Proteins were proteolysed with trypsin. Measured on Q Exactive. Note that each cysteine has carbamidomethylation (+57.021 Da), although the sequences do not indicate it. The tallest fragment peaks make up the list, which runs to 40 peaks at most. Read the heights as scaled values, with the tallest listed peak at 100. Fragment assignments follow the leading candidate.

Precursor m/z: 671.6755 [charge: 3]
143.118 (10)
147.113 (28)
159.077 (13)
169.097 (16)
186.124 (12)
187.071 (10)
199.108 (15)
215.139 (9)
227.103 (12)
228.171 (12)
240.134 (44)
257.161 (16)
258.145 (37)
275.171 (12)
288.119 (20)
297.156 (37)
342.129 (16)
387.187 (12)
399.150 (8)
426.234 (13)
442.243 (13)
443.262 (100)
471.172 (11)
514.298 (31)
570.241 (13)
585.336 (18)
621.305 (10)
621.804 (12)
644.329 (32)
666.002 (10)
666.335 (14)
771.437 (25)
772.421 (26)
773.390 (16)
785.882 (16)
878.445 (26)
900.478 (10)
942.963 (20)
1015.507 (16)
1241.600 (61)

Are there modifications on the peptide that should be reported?
None.

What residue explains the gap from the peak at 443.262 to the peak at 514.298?
With a residue mass of 71.037, alanine (A) matches the gap of 71.036.

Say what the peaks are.
| m/z | ion |
|---|---|
| 147.113 | y1 +K |
| 275.171 | y2 +Q |
| 443.262 | y4 +PA |
| 514.298 | y5 +A |
| 585.336 | y6 +A |
| 771.437 | y8 +VS |
| 900.478 | y9 +E |
| 1015.507 | y10 +D |
| 1241.600 | y12 +PE |
| 621.305 | y12^2 |
| 878.445 | y17^2 |
| 942.963 | y18^2 +E |
| 258.145 | b2 +KE |
| 644.329 | b6 |
| 772.421 | b7 +K |
| 785.882 | b15^2 |
| 257.161 | y2-H2O |
| 426.234 | y4-NH3 |
| 240.134 | b2-H2O |
| 666.002 | p-NH3^3 |
| 159.077 | internal TG |
| 169.097 | internal AP |
| 187.071 | internal GE |
| 199.108 | internal PE-CO |
| 227.103 | internal PE |
| 228.171 | internal VK |
| 288.119 | internal ETG |
| 297.156 | internal PAQ |
| 342.129 | internal PED |
| 387.187 | internal TGEV |
| 471.172 | internal PEDE |
| 570.241 | internal PEDEV |
| 621.804 | y12^2+i |
| 666.335 | p-NH3^3+i |

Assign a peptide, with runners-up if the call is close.
* KETGEVKPEDEVSAAPAQK, probability 99%

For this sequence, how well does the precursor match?
Theoretical m/z 671.6760; mass error -0.8 ppm.

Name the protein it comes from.
Coatomer subunit beta (COPB1, A0A671UWT9), residues 495 to 513.

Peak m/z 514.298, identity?
m/z 514.298: y5, the last 5 residues (APAQK), charge 1+.